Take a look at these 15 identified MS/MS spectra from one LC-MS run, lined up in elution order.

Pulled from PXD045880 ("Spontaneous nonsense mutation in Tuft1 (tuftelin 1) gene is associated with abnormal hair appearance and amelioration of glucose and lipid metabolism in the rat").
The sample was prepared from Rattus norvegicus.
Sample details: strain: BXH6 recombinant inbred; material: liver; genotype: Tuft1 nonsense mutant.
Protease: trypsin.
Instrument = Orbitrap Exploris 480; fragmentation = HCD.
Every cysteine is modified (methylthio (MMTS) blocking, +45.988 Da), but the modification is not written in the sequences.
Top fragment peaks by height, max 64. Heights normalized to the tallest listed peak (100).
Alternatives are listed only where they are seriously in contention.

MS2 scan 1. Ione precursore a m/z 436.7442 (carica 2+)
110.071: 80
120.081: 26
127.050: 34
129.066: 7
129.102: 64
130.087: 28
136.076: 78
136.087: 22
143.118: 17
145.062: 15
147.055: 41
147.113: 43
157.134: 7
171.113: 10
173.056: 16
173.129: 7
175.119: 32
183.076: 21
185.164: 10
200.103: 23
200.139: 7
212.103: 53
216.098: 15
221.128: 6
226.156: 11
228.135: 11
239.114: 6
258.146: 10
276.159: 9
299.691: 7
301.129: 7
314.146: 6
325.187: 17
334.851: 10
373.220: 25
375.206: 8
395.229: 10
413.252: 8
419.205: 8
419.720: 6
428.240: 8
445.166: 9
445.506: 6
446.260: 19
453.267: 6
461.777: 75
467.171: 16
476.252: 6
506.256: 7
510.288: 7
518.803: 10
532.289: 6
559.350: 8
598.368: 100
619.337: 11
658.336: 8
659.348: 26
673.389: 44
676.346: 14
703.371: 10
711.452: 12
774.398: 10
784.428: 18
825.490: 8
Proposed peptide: AQNIGLEK
Estimated confidence: near certain
Elemental formula: C37H65N11O13 | Matched intensity: 23% | Organism: Rattus norvegicus | Precursor neutral mass: 871.474 Da
Fragment matches: y1 at 147.11 | y2 at 276.16 | y4 at 446.26 | y5 at 559.35 | y6 at 673.39 | b2 at 200.10 | b3 at 314.15 | y1-H2O at 129.10 | y1-NH3 at 130.09 | y2-H2O at 258.15 | y7-NH3 at 784.43 | b2-NH3 at 183.08

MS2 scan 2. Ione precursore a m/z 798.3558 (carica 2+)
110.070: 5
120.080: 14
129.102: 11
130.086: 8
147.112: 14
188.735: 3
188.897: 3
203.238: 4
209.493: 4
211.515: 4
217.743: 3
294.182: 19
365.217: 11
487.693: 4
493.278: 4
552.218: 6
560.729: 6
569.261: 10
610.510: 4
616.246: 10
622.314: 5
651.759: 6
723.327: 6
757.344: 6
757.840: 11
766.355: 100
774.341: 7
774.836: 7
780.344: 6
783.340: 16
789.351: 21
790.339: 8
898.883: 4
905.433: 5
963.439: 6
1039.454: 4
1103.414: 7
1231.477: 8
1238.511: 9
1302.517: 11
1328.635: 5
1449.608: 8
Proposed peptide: RPAEDM[+15.9949]EEEQAFK
Estimated confidence: near certain
Elemental formula: C66H102N18O26S | Matched intensity: 69% | Precursor neutral mass: 1594.697 Da
Fragment matches: y1 at 147.11 | y2 at 294.18 | y3 at 365.22 | y4 at 493.28 | y5 at 622.31 | b5 at 569.26 | b8^2 at 487.69 | b9 at 1103.41 | b9^2 at 552.22 | b10 at 1231.48 | b10^2 at 616.25 | b11 at 1302.52 | b11^2 at 651.76 | b12 at 1449.61 | y1-H2O at 129.10 | y1-NH3 at 130.09 | y8-CH4SO at 963.44 | prec-CH4SO^2 at 766.36 | prec-H2O^2 at 789.35 | immonium F at 120.08

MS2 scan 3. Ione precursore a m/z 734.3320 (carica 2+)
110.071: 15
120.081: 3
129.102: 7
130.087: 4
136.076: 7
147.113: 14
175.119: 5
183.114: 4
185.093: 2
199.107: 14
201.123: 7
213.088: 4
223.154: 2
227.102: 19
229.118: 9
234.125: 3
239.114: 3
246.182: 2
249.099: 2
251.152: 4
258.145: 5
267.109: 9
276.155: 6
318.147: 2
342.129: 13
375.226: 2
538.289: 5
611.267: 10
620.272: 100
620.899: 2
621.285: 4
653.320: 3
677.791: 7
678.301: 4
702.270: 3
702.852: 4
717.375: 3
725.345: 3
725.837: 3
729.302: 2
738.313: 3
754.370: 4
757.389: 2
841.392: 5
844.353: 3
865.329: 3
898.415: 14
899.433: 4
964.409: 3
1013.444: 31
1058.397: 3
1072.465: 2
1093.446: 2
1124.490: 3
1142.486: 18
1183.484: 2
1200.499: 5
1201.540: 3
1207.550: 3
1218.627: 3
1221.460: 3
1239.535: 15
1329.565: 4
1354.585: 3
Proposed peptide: IDPEDGSTDYVEK
Estimated confidence: near certain
Elemental formula: C62H94N14O27 | Matched intensity: 72% | Precursor neutral mass: 1466.649 Da
Fragment matches: y1 at 147.11 | y2 at 276.16 | y3 at 375.23 | y4 at 538.29 | y5 at 653.32 | y6 at 754.37 | y7 at 841.39 | y8 at 898.42 | y9 at 1013.44 | y10 at 1142.49 | y11 at 1239.54 | y11^2 at 620.27 | y12 at 1354.59 | y12^2 at 677.79 | b2 at 229.12 | b10 at 1093.45 | y1-H2O at 129.10 | y1-NH3 at 130.09 | y2-H2O at 258.15 | y10-H2O at 1124.49 | y11-H2O^2 at 611.27 | a2 at 201.12 | internal-DP-CO at 185.09 | internal-PE-CO at 199.11 | internal-DP at 213.09 | internal-PE at 227.10 | internal-DPE at 342.13 | immonium Y at 136.08

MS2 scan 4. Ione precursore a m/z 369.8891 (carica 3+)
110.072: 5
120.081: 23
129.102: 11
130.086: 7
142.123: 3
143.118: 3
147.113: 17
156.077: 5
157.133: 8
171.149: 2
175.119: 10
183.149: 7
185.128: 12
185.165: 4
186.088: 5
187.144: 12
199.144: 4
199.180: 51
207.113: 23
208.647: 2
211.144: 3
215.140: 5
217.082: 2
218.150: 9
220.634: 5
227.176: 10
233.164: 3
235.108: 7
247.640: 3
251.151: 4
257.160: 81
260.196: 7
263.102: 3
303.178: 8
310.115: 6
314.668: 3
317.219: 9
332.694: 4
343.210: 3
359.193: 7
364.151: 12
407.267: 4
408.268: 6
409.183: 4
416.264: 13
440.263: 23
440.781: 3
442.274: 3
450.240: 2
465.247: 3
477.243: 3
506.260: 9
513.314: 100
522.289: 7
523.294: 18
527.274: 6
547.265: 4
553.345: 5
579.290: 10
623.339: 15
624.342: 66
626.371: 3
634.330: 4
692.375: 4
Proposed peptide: GDHVIGIVVAK
Estimated confidence: very likely
Elemental formula: C50H86N14O14 | Matched intensity: 12% | Precursor neutral mass: 1106.645 Da
Fragment matches: y1 at 147.11 | y2 at 218.15 | y3 at 317.22 | y4^2 at 208.65 | b3 at 310.12 | b4 at 409.18 | b6 at 579.29 | b7 at 692.38 | y1-H2O at 129.10 | y1-NH3 at 130.09 | immonium H at 110.07

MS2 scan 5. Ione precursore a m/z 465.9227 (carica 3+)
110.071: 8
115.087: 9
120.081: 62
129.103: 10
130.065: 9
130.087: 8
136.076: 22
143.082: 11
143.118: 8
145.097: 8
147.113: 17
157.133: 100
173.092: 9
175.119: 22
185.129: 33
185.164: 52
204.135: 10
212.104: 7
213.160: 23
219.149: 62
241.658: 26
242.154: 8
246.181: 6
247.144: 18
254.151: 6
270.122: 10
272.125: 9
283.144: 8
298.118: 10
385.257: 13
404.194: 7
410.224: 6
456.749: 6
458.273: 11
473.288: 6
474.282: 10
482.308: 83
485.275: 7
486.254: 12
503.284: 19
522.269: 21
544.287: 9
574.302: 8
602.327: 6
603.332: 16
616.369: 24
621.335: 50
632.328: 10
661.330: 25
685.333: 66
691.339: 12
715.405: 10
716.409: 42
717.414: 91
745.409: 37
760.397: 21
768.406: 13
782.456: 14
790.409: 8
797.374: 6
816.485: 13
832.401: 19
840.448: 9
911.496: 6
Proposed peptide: AIASAAEGGSVPPIR
Estimated confidence: very likely
Elemental formula: C60H102N18O20 | Matched intensity: 24% | Organism: Rattus norvegicus | Precursor neutral mass: 1394.746 Da
Fragment matches: y1 at 175.12 | y3 at 385.26 | y4 at 482.31 | y4^2 at 241.66 | y8 at 782.46 | y9 at 911.50 | b2 at 185.13 | b6 at 485.28 | b10-H2O at 797.37 | a2 at 157.13 | internal-AAE at 272.13

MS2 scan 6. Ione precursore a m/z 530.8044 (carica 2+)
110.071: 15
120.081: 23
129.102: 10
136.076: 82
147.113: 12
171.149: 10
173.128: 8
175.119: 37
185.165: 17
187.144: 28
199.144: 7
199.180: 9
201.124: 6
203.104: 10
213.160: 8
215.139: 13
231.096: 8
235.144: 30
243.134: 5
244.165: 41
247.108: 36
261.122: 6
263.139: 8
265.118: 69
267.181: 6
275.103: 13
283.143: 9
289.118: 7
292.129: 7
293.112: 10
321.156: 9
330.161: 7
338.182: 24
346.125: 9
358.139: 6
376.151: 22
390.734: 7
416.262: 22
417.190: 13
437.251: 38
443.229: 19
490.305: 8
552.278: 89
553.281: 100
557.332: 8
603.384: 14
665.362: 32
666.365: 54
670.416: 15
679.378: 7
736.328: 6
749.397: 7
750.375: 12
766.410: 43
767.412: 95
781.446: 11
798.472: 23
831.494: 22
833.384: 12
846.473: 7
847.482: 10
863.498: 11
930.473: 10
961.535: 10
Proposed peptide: VYQIELAPK
Estimated confidence: near certain
Elemental formula: C50H81N11O14 | Matched intensity: 19% | Organism: Rattus norvegicus | Precursor neutral mass: 1059.594 Da
Fragment matches: y1 at 147.11 | y2 at 244.17 | y5 at 557.33 | y6 at 670.42 | y7 at 798.47 | y8 at 961.54 | b2 at 263.14 | y1-H2O at 129.10 | y7-NH3 at 781.45 | y7-H2O^2 at 390.73 | a2 at 235.14 | immonium Y at 136.08
Probable second peptide in the scan: EYTLDVYR (2+, m/z 529.76): y1 at 175.12 | b2 at 293.11 | y2 at 338.18 | y3 at 437.25 | y4 at 552.28 | y5 at 665.36 | y6 at 766.41

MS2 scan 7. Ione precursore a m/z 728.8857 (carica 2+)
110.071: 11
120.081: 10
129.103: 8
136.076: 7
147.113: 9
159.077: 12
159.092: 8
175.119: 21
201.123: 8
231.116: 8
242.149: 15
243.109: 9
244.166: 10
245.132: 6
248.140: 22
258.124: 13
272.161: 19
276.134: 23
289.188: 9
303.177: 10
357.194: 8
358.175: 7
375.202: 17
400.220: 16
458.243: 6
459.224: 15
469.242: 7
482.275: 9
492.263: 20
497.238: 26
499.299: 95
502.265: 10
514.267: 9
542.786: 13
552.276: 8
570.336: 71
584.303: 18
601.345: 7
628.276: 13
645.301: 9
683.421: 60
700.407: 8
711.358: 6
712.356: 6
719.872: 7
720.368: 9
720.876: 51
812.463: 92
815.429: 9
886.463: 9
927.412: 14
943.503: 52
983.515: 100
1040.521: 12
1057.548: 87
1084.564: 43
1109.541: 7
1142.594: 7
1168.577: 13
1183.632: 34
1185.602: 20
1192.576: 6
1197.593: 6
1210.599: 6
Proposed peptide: TGLQNMELAPVQR
Estimated confidence: near certain
Elemental formula: C61H105N19O20S | Matched intensity: 55% | Precursor neutral mass: 1455.757 Da
Fragment matches: y1 at 175.12 | y2 at 303.18 | y4 at 499.30 | y5 at 570.34 | y6 at 683.42 | y7 at 812.46 | y8 at 943.50 | y9 at 1057.55 | y10 at 1185.60 | b2 at 159.08 | b3 at 272.16 | b4 at 400.22 | b5 at 514.27 | b6 at 645.30 | y4-NH3 at 482.28 | y9-NH3 at 1040.52 | y10-NH3 at 1168.58 | y10-H2O^2 at 584.30 | b5-NH3 at 497.24 | b6-NH3 at 628.28 | a3 at 244.17 | prec-H2O^2 at 719.87 | prec-NH3^2 at 720.37 | internal-LQ at 242.15 | internal-QN at 243.11

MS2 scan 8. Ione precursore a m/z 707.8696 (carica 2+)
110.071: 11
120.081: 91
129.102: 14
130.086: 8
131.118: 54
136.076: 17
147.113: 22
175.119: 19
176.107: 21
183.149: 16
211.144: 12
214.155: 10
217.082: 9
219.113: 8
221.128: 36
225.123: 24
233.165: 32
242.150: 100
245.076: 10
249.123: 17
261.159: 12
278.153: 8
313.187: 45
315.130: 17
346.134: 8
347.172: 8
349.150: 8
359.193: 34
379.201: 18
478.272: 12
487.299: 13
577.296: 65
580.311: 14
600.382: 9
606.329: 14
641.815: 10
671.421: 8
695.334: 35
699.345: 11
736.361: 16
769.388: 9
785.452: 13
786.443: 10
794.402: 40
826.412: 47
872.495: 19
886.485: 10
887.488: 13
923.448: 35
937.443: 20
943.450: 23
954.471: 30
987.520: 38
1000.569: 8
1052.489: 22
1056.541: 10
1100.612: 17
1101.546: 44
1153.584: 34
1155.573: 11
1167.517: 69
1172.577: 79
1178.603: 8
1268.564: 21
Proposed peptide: ADQLDSNALAQLR
Estimated confidence: very likely
Elemental formula: C58H99N19O22 | Matched intensity: 9% | Organism: Rattus norvegicus | Precursor neutral mass: 1413.725 Da
Fragment matches: y1 at 175.12 | y4 at 487.30 | y5 at 600.38 | y6 at 671.42 | y8 at 872.50 | y9 at 987.52 | y10 at 1100.61 | b3 at 315.13
Probable second peptide in the scan: LQAFQGYQVTMK (2+, m/z 707.37): y1 at 147.11 | b2 at 242.15 | y2 at 278.15 | b3 at 313.19 | y3 at 379.20 | y4 at 478.27 | y5 at 606.33 | y6 at 769.39 | y7 at 826.41 | y8 at 954.47 | y9 at 1101.55 | y10 at 1172.58

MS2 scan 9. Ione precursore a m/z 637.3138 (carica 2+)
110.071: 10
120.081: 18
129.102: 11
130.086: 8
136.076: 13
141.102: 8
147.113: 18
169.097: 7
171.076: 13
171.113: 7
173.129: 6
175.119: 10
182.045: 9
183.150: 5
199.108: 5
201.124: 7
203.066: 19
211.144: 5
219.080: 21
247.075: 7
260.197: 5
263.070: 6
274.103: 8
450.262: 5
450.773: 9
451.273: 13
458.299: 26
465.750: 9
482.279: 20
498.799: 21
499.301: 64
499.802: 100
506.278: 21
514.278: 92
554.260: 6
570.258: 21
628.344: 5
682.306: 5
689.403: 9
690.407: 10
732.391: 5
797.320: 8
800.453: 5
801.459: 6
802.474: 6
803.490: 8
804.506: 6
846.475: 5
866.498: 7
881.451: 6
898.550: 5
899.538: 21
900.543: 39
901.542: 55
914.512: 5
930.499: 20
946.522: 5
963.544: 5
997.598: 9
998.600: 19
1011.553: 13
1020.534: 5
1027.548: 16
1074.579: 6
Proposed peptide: DMPPLM[+15.9949]DPTLK
Estimated confidence: near certain
Elemental formula: C55H92N12O18S2 | Matched intensity: 30% | Organism: Rattus norvegicus | Precursor neutral mass: 1272.613 Da
Fragment matches: y1 at 147.11 | y2 at 260.20 | y4 at 458.30 | y8 at 930.50 | y8^2 at 465.75 | y9 at 1027.55 | y9^2 at 514.28 | b2 at 247.08 | b5 at 554.26 | y1-H2O at 129.10 | y1-NH3 at 130.09 | y8-CH4SO at 866.50 | y9-CH4SO^2 at 482.28 | a2 at 219.08 | internal-PPLM[+15.9949]D at 570.26

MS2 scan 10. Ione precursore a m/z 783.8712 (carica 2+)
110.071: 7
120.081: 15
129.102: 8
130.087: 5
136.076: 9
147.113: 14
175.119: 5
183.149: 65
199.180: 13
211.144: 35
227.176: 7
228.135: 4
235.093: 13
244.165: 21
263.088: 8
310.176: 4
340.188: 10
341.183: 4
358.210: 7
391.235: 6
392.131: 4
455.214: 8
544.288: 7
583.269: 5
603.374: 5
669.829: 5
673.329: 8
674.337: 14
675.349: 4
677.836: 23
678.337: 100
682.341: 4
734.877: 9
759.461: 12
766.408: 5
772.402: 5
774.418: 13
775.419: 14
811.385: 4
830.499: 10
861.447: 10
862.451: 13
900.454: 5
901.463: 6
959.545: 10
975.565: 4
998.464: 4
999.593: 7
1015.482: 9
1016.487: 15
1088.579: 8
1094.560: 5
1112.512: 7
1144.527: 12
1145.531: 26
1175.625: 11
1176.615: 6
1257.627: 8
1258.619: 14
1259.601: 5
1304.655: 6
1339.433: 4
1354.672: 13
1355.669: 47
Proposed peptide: LCESEEAGVIETIK
Estimated confidence: very likely
Elemental formula: C65H111N15O25S2 | Matched intensity: 15% | Organism: Rattus norvegicus | Precursor neutral mass: 1565.728 Da
Fragment matches: y1 at 147.11 | y5 at 603.37 | y7 at 759.46 | y8 at 830.50 | y9 at 959.55 | y10 at 1088.58 | y11 at 1175.63 | y12 at 1304.66 | b2 at 263.09 | b3 at 392.13 | y1-H2O at 129.10 | y1-NH3 at 130.09 | a2 at 235.09

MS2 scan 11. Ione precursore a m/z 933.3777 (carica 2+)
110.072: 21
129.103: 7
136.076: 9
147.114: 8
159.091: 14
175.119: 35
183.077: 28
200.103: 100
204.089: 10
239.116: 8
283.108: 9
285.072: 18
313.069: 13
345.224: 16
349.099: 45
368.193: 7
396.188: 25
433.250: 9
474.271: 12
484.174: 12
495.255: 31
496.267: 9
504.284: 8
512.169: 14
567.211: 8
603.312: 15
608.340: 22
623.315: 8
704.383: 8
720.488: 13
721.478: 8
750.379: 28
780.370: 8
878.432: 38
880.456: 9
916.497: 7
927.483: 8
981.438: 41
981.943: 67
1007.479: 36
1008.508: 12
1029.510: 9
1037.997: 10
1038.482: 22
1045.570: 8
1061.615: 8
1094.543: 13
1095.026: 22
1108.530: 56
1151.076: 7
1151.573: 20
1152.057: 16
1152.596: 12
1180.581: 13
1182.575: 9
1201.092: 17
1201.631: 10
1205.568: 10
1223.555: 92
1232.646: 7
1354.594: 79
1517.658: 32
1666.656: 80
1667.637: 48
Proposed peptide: AQCYMDTEQFEEAVR
Estimated confidence: near certain
Elemental formula: C77H116N20O28S3 | Matched intensity: 53% | Organism: Rattus norvegicus | Precursor neutral mass: 1864.741 Da
Fragment matches: y1 at 175.12 | y3 at 345.22 | y4 at 474.27 | y5 at 603.31 | y6 at 750.38 | y7 at 878.43 | y8 at 1007.48 | y9 at 1108.53 | y10 at 1223.56 | y11 at 1354.59 | y12 at 1517.66 | y13 at 1666.66 | b2 at 200.10 | b3 at 349.10 | b4 at 512.17 | b2-NH3 at 183.08 | internal-CY-CO at 285.07 | internal-CY at 313.07 | immonium Y at 136.08

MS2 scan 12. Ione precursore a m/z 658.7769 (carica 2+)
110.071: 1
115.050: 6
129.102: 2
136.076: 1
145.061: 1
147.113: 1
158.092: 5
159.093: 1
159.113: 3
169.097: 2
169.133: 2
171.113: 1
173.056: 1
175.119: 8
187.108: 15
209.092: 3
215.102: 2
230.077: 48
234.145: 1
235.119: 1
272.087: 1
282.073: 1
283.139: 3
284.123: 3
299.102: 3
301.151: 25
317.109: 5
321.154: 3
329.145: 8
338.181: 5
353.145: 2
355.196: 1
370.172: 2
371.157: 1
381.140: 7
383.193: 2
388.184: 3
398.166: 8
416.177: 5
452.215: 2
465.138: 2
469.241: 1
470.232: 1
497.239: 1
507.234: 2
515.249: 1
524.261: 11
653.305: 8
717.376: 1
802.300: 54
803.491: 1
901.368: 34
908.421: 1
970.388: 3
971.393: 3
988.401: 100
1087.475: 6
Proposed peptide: GGDVSVCEWYR
Estimated confidence: near certain
Elemental formula: C56H81N15O18S2 | Matched intensity: 87% | Precursor neutral mass: 1315.539 Da
Fragment matches: y1 at 175.12 | y2 at 338.18 | y3 at 524.26 | y4 at 653.31 | y5 at 802.30 | y6 at 901.37 | y7 at 988.40 | y8 at 1087.48 | b2 at 115.05 | b3 at 230.08 | b4 at 329.15 | b5 at 416.18 | b6 at 515.25 | y1-NH3 at 158.09 | y2-NH3 at 321.15 | y3-NH3 at 507.23 | y7-H2O at 970.39 | b5-H2O at 398.17 | b6-H2O at 497.24 | a4 at 301.15 | a5 at 388.18 | internal-GD-CO at 145.06 | internal-VS-CO at 159.11 | internal-VS-H2O at 169.10 | internal-GD at 173.06 | internal-VS at 187.11 | internal-DV at 215.10 | immonium Y at 136.08 | immonium W at 159.09 | y7-H2O isotope at 971.39

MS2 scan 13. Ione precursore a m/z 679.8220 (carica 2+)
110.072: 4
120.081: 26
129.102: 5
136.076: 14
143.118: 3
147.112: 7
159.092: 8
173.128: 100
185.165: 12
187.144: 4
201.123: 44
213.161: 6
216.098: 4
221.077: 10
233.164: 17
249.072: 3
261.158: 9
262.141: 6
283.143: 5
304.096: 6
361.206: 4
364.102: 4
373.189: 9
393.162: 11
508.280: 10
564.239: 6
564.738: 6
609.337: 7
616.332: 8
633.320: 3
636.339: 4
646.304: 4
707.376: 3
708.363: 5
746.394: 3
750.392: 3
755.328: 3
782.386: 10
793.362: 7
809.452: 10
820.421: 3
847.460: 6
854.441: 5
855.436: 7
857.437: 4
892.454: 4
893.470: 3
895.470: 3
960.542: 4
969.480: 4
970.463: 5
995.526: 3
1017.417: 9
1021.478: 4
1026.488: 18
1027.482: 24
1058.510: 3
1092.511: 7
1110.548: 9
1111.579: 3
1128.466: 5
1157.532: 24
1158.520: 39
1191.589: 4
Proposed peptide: CVDWSIAVYTR
Estimated confidence: very likely
Elemental formula: C60H91N15O17S2 | Matched intensity: 11% | Organism: Rattus norvegicus | Precursor neutral mass: 1357.629 Da
Fragment matches: y5 at 609.34 | y7 at 809.45 | y8 at 995.53 | y9 at 1110.55 | b2 at 249.07 | b3 at 364.10 | a2 at 221.08 | immonium Y at 136.08 | immonium W at 159.09

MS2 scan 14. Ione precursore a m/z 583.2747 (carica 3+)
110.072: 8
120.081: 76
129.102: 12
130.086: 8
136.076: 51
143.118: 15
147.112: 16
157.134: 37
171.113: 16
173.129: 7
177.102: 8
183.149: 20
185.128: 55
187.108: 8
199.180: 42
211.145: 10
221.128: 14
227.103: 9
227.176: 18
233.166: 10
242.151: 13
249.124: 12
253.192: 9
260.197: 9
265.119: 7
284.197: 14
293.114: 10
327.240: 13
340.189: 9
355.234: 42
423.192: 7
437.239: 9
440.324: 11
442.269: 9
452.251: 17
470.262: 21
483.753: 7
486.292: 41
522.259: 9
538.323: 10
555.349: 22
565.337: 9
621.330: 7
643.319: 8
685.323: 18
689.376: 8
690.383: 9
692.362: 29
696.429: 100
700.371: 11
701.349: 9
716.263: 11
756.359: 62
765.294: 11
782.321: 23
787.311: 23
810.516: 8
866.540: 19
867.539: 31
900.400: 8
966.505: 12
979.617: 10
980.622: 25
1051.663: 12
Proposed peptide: LLYECNPIAYVM[+15.9949]EK
Estimated confidence: near certain
Elemental formula: C78H122N16O23S3 | Matched intensity: 27% | Organism: Rattus norvegicus | Precursor neutral mass: 1746.802 Da
Fragment matches: y1 at 147.11 | y3 at 423.19 | y4 at 522.26 | y5 at 685.32 | y6 at 756.36 | y8 at 966.51 | y8^2 at 483.75 | b2 at 227.18 | b6 at 782.32 | y1-H2O at 129.10 | y1-NH3 at 130.09 | y6-CH4SO at 692.36 | b6-NH3 at 765.29 | a2 at 199.18 | immonium Y at 136.08
Probable second peptide in the scan: IALGIPLPEIK (2+, m/z 582.38): b2 at 185.13 | y2 at 260.20 | b4 at 355.23 | y4 at 486.29 | y6 at 696.43 | y8 at 866.54 | y9 at 979.62

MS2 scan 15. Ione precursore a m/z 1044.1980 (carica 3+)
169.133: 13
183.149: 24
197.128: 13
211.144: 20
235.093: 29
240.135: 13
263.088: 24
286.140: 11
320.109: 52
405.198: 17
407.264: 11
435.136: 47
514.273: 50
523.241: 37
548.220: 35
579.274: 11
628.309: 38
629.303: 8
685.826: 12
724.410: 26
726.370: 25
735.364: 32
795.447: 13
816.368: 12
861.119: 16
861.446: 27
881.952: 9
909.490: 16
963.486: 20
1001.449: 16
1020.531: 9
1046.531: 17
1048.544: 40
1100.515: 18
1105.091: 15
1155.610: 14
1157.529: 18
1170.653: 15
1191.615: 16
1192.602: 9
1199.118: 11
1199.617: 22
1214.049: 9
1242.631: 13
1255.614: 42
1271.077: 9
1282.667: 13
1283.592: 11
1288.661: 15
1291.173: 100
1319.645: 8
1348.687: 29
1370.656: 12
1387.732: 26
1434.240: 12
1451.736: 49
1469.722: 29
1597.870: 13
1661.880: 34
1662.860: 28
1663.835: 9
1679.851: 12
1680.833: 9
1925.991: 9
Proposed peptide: YAHMVDVGQVGVNVPIPVPLPM[+15.9949]FSFTGSR
Estimated confidence: very likely
Elemental formula: C143H220N36O39S2 | Matched intensity: 35% | Organism: Rattus norvegicus | Precursor neutral mass: 3129.572 Da
Fragment matches: y9^2 at 523.24 | y11 at 1255.61 | y11^2 at 628.31 | y13 at 1451.74 | y13^2 at 726.37 | y15 at 1661.88 | b7 at 816.37 | b9 at 1001.45 | b10 at 1100.52 | b11 at 1157.53 | b11^2 at 579.27 | b13 at 1370.66 | b13^2 at 685.83 | b14 at 1469.72 | b14^2 at 735.36 | b16 at 1679.85 | b24^2 at 1282.67 | y11-CH4SO at 1191.62 | y13-CH4SO at 1387.73 | y15-CH4SO at 1597.87 | internal-VPIP at 407.26